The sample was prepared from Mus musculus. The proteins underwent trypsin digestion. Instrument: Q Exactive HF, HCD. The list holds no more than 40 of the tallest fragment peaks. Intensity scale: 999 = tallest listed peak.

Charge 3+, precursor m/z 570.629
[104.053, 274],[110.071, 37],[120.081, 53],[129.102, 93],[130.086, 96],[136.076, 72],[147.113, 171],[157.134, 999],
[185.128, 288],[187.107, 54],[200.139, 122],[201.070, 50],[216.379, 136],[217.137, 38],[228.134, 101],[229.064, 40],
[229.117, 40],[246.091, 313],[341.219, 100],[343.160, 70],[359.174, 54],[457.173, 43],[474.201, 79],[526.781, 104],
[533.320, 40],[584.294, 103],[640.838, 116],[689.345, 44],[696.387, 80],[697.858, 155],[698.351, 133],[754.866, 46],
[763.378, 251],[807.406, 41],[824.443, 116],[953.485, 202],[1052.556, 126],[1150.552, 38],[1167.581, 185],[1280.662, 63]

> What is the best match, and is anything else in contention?
AIMNLDVEQYRMVK, 99%

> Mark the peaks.
Imm-M (104.053); y1-H2O (129.102); y1-NH3 (130.086); Imm-Y (136.076); y1 (147.113); a2 (157.134); b2 (185.128); int. NL-CO (200.139); int. NL (228.134); int. LD (229.117); int. MN (246.091); int. NLD (343.160); int. IMN (359.174); int. MNLD (474.201); y8(2+) (526.781); y4 (533.320); y9(2+) (584.294); y10(2+) (640.838); y11-NH3(2+) (689.345); y5 (696.387); y11(2+) (697.858); y12-NH3(2+) (754.866); y12(2+) (763.378); y6 (824.443); y7 (953.485); y8 (1052.556); y9-NH3 (1150.552); y9 (1167.581); y10 (1280.662)

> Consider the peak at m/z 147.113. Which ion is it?
The ion observed at m/z 147.113 is y1. It represents the last residue (K), charge 1+.

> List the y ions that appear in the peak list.
y1, y4, y5, y6, y7, y8, y9, y10, y11 and y12.